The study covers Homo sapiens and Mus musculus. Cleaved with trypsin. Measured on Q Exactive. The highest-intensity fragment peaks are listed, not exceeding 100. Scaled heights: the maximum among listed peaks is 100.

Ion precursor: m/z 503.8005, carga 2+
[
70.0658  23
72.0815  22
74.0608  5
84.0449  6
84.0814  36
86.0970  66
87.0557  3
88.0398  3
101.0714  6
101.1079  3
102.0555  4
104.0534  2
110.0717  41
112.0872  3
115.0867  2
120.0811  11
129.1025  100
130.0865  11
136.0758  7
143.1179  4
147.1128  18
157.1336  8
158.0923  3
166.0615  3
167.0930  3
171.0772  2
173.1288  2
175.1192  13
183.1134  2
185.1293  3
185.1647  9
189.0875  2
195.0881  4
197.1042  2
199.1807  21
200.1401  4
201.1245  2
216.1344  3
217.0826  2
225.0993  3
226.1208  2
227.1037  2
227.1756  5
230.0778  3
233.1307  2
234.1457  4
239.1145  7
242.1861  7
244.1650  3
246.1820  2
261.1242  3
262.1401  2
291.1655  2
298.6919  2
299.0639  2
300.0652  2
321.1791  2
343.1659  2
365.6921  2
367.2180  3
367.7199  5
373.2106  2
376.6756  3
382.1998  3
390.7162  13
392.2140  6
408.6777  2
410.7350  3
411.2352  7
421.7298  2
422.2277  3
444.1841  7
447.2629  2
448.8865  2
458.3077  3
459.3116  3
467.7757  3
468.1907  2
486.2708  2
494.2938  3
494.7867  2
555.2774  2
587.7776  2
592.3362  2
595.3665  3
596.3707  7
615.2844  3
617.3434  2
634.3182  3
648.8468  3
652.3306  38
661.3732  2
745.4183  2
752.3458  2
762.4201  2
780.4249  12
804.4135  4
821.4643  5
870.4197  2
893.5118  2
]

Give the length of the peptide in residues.
9 residues long.

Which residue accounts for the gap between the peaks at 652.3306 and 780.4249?
The peaks are 128.0943 apart, matching lysine (K) with residue mass 128.0950.

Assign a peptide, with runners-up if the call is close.
LLKPYTGSK
Assignment confidence: confident

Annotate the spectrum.
imm. P (70.07), imm. T (74.06), imm. K-NH3 (84.08), imm. L/I (86.10), imm. K (101.11), y1-H2O (129.10), y1-NH3 (130.09), imm. Y (136.08), y1 (147.11), a2 (199.18), y2-H2O (216.13), b2 (227.18), y2 (234.15), y3 (291.17), y7-NH3++ (382.20), y7++ (390.72), y4 (392.21), y8++ (447.26), y5 (555.28), y6-H2O (634.32), y6 (652.33), y7-H2O (762.42), y7 (780.42), y8 (893.51)

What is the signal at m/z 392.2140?
You are looking at y4 at m/z 392.2140, which corresponds to the last 4 residues (TGSK), charge 1+.

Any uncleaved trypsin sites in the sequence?
None present.

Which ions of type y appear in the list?
y1, y2, y3, y4, y5, y6, y7 and y8.